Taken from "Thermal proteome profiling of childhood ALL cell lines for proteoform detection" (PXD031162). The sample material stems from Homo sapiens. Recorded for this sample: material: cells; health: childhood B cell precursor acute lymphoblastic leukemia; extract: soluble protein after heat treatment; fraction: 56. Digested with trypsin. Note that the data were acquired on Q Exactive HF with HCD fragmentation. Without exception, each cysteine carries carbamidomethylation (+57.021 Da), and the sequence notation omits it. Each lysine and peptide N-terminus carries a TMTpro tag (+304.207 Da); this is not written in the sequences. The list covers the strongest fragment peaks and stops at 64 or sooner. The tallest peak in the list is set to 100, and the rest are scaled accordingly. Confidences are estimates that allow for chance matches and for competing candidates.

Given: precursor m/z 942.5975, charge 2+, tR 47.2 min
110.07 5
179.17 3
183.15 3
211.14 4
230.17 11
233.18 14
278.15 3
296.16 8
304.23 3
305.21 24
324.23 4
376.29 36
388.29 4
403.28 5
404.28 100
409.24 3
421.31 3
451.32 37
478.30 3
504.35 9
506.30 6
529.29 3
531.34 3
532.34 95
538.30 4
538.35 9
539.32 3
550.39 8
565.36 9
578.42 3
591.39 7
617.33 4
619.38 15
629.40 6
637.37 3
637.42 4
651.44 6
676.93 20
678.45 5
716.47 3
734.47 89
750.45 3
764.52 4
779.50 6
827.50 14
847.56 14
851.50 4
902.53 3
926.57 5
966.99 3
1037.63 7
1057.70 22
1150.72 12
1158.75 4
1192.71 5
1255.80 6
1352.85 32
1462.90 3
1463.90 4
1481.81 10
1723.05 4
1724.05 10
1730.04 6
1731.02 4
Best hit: VQPPTPLLPSVK [99%]
Formula: C76[13C]14H152N16[15N]4O22
Monoisotopic mass: 1883.1741 Da
Error: +3.4 ppm
Explained intensity: 77%
Source protein: Bromodomain-containing protein 4 (BRD4, O60885)
Residues: 938-949
Precursor neutral mass: 1883.180 Da
Residues whose order the peaks leave open: P6-L7
Annotated peaks: y1 +K at 451.32, y2 +V at 550.39, y3 +S at 637.42, y4 +P at 734.47, y5 +L at 847.56, y7 +PL at 1057.70, y8 +T at 1158.75, y9 +P at 1255.80, y10 +P at 1352.85, y10(2+) at 676.93, b1 +V at 404.28, b2 +Q at 532.34, b3 +P at 629.40, b5 +PT at 827.50, b7 +PL at 1037.63, b8 +L at 1150.72, y4-H2O at 716.47, y11-H2O at 1462.90, a1 at 376.29, a2 at 504.35, PL-CO internal at 183.15, PL internal at 211.14, PPT-H2O internal at 278.15, PPT internal at 296.16, PLL internal at 324.23, PTPL internal at 409.24, PPTPL internal at 506.30, PPTPLL internal at 619.38, intact tag at 305.21, y11-H2O+i at 1463.90
Likely interfering peptide: VPNACLFTINK [z=2] - y2 at 565.36, y3 at 678.45, y4 at 779.50, y5 at 926.57, y10 at 1481.81